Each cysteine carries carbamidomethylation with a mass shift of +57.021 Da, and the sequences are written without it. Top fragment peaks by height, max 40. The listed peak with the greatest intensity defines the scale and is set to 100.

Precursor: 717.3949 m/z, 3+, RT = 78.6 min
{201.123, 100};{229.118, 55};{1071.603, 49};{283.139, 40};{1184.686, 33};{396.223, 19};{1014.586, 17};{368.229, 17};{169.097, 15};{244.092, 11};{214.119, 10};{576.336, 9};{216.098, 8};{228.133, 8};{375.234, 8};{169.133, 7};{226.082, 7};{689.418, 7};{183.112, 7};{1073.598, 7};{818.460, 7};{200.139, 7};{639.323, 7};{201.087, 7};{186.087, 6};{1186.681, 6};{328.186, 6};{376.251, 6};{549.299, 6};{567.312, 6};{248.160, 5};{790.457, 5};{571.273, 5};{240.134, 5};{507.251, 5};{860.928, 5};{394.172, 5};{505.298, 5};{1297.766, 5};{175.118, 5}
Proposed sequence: DLVNEPANILGPVELAEKTK (confidence 99%)
Modified residues: none
Backbone bonds with an ion: 13 of 19
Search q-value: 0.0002
Precursor neutral mass: 2149.163 Da
Stretches of unproven order: D1-L2, N4-E5, P6-N8, P12-V13, T19-K20
Peak assignments: a2 201.12, b2 229.12, y10 1071.60, internal-PAN 283.14, y11 1184.69, internal-PANI 396.22, y9 1014.59, internal-PA 169.10, internal-NE 244.09, internal-VN 214.12, y5 576.34, internal-NE-CO 216.10, internal-NI 228.13, internal-NE-H2O 226.08, y6 689.42, y7 818.46, internal-NI-CO 200.14, internal-AE 201.09, internal-AN 186.09, b3 328.19, y3 376.25, y2 248.16, y15(2+) 790.46, b5 571.27, y4 505.30, y12 1297.77

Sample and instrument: The sample analysed here came from Hyphomicrobium sp. MC8b. The sample: strain: MC8b; material: cells; medium: mineral minimal medium; time: exponential phase; genome: PRJEB40967. Enzyme used for proteolysis: trypsin. Recorded on Q Exactive HF.